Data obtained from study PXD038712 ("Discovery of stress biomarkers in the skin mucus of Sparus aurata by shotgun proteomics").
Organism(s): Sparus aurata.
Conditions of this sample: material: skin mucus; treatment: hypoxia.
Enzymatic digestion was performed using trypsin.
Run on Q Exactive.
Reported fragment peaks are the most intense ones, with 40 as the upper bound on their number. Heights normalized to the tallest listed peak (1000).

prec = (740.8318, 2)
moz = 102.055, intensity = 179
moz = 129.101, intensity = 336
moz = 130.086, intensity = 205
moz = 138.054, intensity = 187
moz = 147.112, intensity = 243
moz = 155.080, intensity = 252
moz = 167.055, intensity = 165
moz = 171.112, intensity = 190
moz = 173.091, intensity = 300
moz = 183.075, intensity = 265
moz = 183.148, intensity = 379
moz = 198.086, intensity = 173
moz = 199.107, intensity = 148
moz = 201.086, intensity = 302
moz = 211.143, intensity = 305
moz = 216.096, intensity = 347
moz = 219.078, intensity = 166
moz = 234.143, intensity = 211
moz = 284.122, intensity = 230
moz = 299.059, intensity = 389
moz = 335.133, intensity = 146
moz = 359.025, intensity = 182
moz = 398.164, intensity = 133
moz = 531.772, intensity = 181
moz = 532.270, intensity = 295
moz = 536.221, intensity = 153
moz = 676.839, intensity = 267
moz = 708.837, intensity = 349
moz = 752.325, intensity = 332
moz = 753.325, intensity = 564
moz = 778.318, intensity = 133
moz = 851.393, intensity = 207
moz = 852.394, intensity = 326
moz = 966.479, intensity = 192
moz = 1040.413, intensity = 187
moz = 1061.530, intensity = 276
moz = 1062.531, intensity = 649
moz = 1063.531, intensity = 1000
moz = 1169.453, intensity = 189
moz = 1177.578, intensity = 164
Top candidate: TPLEDFNQGGSC[Carbamidomethyl]R (confidence 0.90)
Formula: C60H93N19O23S; Monoisotopic mass: 1479.6412 Da; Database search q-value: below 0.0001; Organism: Sparus aurata; Precursor neutral mass: 1479.649 Da; Order not fixed by the main ion series: T1-P2, D5-F6, N7-Q8, G9-R13
Peaks accounted for:
- 102.055: imm(E)
- 171.112: a2
- 199.107: b2
- 536.221: y5
- 778.318: y7
- 1040.413: y9
- 1169.453: y10